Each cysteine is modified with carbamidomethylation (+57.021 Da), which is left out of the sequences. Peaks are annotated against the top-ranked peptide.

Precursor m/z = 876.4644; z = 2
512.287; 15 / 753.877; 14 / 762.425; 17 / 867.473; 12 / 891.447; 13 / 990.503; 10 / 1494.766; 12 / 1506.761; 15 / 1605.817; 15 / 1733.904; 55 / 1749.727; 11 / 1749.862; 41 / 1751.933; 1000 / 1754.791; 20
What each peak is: no assignments
Rank 1: no peptide assigned
Neutral mass: 1750.914 Da

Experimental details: Taxon: Chryseobacterium nematophagum. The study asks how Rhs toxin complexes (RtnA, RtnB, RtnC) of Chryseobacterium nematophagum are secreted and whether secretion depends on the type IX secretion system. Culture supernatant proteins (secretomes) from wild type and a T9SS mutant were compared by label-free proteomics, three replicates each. Sample details: material: culture supernatant (secreted proteins); genotype: wild type; time: overnight culture; extract: TCA precipitation. Enzyme used for proteolysis: trypsin. Acquired on timsTOF HT.